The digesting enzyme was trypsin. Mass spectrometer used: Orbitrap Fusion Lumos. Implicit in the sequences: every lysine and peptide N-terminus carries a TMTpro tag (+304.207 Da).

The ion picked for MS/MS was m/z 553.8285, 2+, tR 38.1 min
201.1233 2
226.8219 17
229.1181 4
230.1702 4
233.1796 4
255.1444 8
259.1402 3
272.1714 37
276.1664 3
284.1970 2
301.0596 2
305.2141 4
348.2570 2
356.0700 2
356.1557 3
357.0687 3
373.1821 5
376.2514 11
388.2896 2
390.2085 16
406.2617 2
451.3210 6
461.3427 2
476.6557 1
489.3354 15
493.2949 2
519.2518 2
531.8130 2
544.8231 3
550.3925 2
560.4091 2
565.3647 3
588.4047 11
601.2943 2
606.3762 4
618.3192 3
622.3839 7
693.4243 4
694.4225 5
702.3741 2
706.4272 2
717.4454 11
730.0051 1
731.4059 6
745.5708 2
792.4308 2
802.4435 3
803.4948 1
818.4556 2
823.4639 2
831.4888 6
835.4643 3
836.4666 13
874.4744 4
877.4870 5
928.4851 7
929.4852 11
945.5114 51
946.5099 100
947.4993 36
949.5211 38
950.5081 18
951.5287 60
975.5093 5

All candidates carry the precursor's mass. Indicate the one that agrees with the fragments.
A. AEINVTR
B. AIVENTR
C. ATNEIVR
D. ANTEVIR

B: AIVENTR. Matching b and y ions: 4 for A, 10 for B, 2 for C and 2 for D.

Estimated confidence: secure, 99%
Annotation:
y2: 276.1664
y3: 390.2085
y4: 519.2518
y5: 618.3192
y6: 731.4059
b1: 376.2514
b2: 489.3354
b3: 588.4047
b4: 717.4454
b5: 831.4888
y2-NH3: 259.1402
y3-NH3: 373.1821
y5-NH3: 601.2943
a1: 348.2570
a2: 461.3427
a3: 560.4091
a5: 803.4948
precursor-H2O²⁺: 544.8231
tag ion: 305.2141